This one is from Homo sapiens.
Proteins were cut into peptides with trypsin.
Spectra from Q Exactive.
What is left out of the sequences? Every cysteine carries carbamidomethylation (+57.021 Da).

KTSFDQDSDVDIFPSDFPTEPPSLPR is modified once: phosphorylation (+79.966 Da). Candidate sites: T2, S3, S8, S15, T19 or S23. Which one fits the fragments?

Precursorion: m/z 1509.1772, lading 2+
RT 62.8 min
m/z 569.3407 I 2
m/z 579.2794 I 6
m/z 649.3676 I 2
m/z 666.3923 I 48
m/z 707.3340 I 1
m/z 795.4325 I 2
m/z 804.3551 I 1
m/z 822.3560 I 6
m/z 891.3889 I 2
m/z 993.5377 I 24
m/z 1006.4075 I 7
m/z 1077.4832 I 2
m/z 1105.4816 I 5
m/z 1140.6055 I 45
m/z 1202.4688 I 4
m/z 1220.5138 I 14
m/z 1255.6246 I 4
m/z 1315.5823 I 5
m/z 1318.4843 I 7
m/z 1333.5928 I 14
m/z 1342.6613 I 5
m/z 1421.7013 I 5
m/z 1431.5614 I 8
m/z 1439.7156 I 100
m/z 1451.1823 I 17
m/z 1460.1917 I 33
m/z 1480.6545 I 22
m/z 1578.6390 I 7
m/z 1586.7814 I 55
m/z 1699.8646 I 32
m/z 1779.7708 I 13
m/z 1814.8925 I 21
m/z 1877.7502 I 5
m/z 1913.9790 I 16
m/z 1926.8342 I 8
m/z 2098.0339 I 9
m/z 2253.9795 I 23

Supporting ion data: b5 at 579.2794, b6 at 707.3340 and b7 at 822.3560. Fit: S8, not S3. Judged by b5 at 579.2794, b6 at 707.3340 and b7 at 822.3560, the fit is to S8 and not to T2. There is a fit between y13 at 1439.7156, y14 at 1586.7814 and y15 at 1699.8646 and S8, and none between y13 at 1439.7156, y14 at 1586.7814 and y15 at 1699.8646 and S15. The modification is on S8: KTSFDQDS[Phospho]DVDIFPSDFPTEPPSLPR.

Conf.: 0.99
Assignments: 569.3407 is y5 | 579.2794 is b5 | 649.3676 is y6-NH3 | 666.3923 is y6 | 707.3340 is b6 | 795.4325 is y7 | 804.3551 is b7-H2O | 822.3560 is b7 | 891.3889 is b8-H3PO4 | 993.5377 is y9 | 1006.4075 is b9-H3PO4 | 1105.4816 is b10-H3PO4 | 1140.6055 is y10 | 1220.5138 is b11-H3PO4 | 1255.6246 is y11 | 1318.4843 is b11 | 1333.5928 is b12-H3PO4 | 1342.6613 is y12 | 1421.7013 is y13-H2O | 1431.5614 is b12 | 1439.7156 is y13 | 1460.1917 is precursor-H3PO4++ | 1480.6545 is b13-H3PO4 | 1578.6390 is b13 | 1586.7814 is y14 | 1699.8646 is y15 | 1779.7708 is b16-H3PO4 | 1814.8925 is y16 | 1877.7502 is b16 | 1913.9790 is y17 | 1926.8342 is b17-H3PO4 | 2098.0339 is y19-H3PO4 | 2253.9795 is b20-H3PO4